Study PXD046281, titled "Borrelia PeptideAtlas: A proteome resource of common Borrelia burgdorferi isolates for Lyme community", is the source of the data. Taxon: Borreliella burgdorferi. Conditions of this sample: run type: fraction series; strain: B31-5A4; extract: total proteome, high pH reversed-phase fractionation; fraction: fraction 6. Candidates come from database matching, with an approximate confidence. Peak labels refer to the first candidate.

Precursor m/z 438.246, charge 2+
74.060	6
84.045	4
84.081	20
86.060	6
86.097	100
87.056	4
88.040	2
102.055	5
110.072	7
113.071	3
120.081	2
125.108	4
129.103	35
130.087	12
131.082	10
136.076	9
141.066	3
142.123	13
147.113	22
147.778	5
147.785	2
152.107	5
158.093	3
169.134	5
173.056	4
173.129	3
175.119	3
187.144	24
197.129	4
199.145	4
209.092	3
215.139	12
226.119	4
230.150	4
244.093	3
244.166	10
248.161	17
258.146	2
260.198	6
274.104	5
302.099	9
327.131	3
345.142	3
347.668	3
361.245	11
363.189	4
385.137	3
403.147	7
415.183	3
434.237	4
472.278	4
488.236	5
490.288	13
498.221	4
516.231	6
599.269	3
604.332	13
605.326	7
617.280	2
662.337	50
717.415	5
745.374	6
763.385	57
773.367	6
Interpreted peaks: 147.113: y1 +K | 248.161: y2 +T | 361.245: y3 +I | 490.288: y4 +E | 604.332: y5 +N | 129.103: y1-H2O | 130.087: y1-NH3 | 230.150: y2-H2O | 472.278: y4-H2O | 498.221: b4-NH3 | 244.166: a2 | 74.060: immonium T | 84.045: immonium E-H2O | 84.081: immonium K-NH3 | 86.097: immonium L/I | 87.056: immonium N | 102.055: immonium E | 605.326: y5+i
Suggested sequence: [+42.0106]-TKNEITK (almost certain)
Modifications: acetylation on the N-terminus
Formula: C37H66N10O14
Calculated monoisotopic mass: 874.4760 Da
Residues the ladder does not order: T1-K2